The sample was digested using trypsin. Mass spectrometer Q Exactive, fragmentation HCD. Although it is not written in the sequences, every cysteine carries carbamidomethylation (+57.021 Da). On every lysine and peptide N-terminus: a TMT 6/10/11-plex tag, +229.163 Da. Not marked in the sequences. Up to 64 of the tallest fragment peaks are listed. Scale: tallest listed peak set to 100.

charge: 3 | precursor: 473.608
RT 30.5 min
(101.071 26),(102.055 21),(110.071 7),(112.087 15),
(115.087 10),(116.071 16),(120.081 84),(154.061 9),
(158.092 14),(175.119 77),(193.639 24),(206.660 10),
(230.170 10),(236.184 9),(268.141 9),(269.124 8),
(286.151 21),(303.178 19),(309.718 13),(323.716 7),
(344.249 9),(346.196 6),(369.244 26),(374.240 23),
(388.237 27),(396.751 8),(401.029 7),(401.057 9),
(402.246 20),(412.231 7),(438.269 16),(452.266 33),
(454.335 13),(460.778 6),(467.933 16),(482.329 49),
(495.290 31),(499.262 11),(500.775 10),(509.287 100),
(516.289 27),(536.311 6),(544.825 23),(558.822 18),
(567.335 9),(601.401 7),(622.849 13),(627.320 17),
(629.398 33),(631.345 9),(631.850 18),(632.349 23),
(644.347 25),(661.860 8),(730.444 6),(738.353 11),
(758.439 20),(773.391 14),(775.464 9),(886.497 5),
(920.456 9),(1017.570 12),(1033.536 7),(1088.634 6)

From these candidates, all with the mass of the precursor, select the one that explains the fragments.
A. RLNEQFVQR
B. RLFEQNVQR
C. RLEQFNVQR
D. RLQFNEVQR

Option: B; peptide: RLFEQNVQR. The b and y ion matches total 10 for A, 17 for B, 12 for C and 10 for D.

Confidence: 99%
Annotation:
  509.29 b6++
  120.08 imm(F)
  175.12 y1+
  482.33 b2-NH3+
  452.27 b5++
  629.40 b3-NH3+
  388.24 b4++
  516.29 y4+
  101.07 imm(Q)
  644.35 y5+
  193.64 b1++
  286.15 y2-NH3+
  102.06 imm(E)
  402.25 y3+
  758.44 b4-NH3+
  303.18 y2+
  558.82 b7++
  627.32 y5-NH3+
  467.93 precursor-NH3+++
  112.09 imm(R-NH3)
  773.39 y6+
  158.09 y1-NH3+
  622.85 b8++
  1017.57 b6+
  499.26 y4-NH3+
  230.17 whole tag
  500.78 b6-NH3++
  920.46 y7+
  775.46 b4+
  323.72 b3++
  1033.54 y8+
  886.50 b5-NH3+